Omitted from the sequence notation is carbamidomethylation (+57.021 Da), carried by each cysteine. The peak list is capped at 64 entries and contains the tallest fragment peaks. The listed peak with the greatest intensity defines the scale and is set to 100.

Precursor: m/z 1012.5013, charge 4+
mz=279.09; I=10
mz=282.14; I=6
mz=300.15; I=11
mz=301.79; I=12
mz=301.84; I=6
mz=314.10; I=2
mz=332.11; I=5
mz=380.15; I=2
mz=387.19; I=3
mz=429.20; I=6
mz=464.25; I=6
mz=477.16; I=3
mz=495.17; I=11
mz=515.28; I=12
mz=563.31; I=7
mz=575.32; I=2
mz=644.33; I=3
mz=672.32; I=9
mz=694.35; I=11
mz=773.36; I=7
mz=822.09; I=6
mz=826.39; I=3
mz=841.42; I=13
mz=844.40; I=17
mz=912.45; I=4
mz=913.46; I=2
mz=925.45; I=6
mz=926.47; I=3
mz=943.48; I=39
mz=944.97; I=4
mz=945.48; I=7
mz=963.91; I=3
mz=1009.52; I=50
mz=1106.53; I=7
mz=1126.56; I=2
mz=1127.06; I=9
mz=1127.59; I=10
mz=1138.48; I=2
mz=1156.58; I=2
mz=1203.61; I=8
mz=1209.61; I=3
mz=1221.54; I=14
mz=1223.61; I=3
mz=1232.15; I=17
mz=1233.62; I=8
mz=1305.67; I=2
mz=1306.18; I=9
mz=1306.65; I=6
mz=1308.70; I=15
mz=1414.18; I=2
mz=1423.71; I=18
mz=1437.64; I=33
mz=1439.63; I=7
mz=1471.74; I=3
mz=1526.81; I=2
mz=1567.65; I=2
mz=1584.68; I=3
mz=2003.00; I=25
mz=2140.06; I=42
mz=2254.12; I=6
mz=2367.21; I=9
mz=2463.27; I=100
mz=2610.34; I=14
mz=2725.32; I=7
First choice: [Acetyl]-GSLEKDTAVYDTDFPILHNPRPDDVSLPAFMVSTTR [confident, 99%]
Mods: acetylation on the N-terminus
Explained intensity: 79%
Protein match: Indoleamine 2,3-dioxygenase (SMACR_08377, A0A8S8ZL20)
Explained peaks:
mz=279.09; I=10; annotation=n/a
mz=282.14; I=6; annotation=b3-H2O
mz=300.15; I=11; annotation=b3
mz=301.79; I=12; annotation=n/a
mz=301.84; I=6; annotation=n/a
mz=314.10; I=2; annotation=internal DTD-H2O
mz=332.11; I=5; annotation=internal DTD
mz=380.15; I=2; annotation=n/a
mz=387.19; I=3; annotation=b7^2
mz=429.20; I=6; annotation=b4
mz=464.25; I=6; annotation=y4
mz=477.16; I=3; annotation=n/a
mz=495.17; I=11; annotation=internal YDTD
mz=515.28; I=12; annotation=n/a
mz=563.31; I=7; annotation=y5
mz=575.32; I=2; annotation=internal PILHN
mz=644.33; I=3; annotation=a6
mz=672.32; I=9; annotation=b6
mz=694.35; I=11; annotation=y6
mz=773.36; I=7; annotation=b7
mz=822.09; I=6; annotation=n/a
mz=826.39; I=3; annotation=b8-H2O
mz=841.42; I=13; annotation=y7
mz=844.40; I=17; annotation=b8
mz=912.45; I=4; annotation=y8
mz=913.46; I=2; annotation=n/a
mz=925.45; I=6; annotation=b9-H2O
mz=926.47; I=3; annotation=n/a
mz=943.48; I=39; annotation=b9
mz=944.97; I=4; annotation=y17^2
mz=945.48; I=7; annotation=b17-H2O^2
mz=963.91; I=3; annotation=n/a
mz=1009.52; I=50; annotation=y9
mz=1106.53; I=7; annotation=b10
mz=1126.56; I=2; annotation=n/a
mz=1127.06; I=9; annotation=y20^2
mz=1127.59; I=10; annotation=n/a
mz=1138.48; I=2; annotation=n/a
mz=1156.58; I=2; annotation=n/a
mz=1203.61; I=8; annotation=n/a
mz=1209.61; I=3; annotation=y11
mz=1221.54; I=14; annotation=b11
mz=1223.61; I=3; annotation=y22-NH3^2
mz=1232.15; I=17; annotation=y22^2
mz=1233.62; I=8; annotation=n/a
mz=1305.67; I=2; annotation=y23^2
mz=1306.18; I=9; annotation=n/a
mz=1306.65; I=6; annotation=n/a
mz=1308.70; I=15; annotation=y12
mz=1414.18; I=2; annotation=n/a
mz=1423.71; I=18; annotation=y13
mz=1437.64; I=33; annotation=b13
mz=1439.63; I=7; annotation=n/a
mz=1471.74; I=3; annotation=n/a
mz=1526.81; I=2; annotation=n/a
mz=1567.65; I=2; annotation=n/a
mz=1584.68; I=3; annotation=b14
mz=2003.00; I=25; annotation=y18
mz=2140.06; I=42; annotation=y19
mz=2254.12; I=6; annotation=n/a
mz=2367.21; I=9; annotation=n/a
mz=2463.27; I=100; annotation=y22
mz=2610.34; I=14; annotation=y23
mz=2725.32; I=7; annotation=n/a

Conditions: The sample derives from Sordaria macrospora. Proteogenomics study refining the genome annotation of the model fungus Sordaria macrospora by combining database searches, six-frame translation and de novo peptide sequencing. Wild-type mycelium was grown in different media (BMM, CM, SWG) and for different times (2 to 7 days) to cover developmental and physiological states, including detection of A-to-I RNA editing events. Conditions of this sample: strain: R19027 (wild type); genotype: wild type; genome: PRJNA391581; material: mycelium; time: 7 days; medium: BMM liquid medium; method: trypsin digestion, pH 8. Enzyme used for proteolysis: trypsin.